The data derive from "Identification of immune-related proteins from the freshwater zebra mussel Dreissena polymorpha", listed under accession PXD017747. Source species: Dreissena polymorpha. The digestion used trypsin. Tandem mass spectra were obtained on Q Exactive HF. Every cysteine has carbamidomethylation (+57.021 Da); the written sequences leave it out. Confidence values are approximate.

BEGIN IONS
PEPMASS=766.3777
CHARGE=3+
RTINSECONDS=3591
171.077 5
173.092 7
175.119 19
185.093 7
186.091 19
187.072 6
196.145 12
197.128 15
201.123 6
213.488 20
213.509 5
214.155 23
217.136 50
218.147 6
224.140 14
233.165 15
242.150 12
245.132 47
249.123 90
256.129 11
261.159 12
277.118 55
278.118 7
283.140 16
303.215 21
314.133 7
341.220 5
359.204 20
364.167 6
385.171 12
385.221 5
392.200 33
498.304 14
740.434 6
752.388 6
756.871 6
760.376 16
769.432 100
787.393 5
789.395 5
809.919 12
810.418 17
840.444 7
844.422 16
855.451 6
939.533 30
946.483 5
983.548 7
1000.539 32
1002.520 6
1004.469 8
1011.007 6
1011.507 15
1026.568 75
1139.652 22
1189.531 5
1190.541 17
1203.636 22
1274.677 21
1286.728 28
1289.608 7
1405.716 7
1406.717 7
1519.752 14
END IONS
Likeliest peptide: FEETTAVNMAGYKDLETHLK [near certain, 99%]
Elemental formula: C101H157N25O34S | Matched intensity: 27% | Bonds covered: 11 of 19 | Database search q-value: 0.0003
Matched peaks:
a2	249.123
b2	277.118
y4	498.304
y6	740.434
y13++	760.376
y14++	809.919
y14++ M+1	810.418
y7	855.451
y17++	946.483
y8	983.548
y18++	1011.007
y10	1203.636
y11	1274.677
y12	1405.716
y12 M+1	1406.717
y13	1519.752
Apparently also in the isolation window: MIFISGIPNAKPSR/2 at m/z 765.93, with y1 175.119, b2 245.132, y3 359.204, b3 392.200, y7 769.432, y9 939.533, y10 1026.568, y11 1139.652, y12 1286.728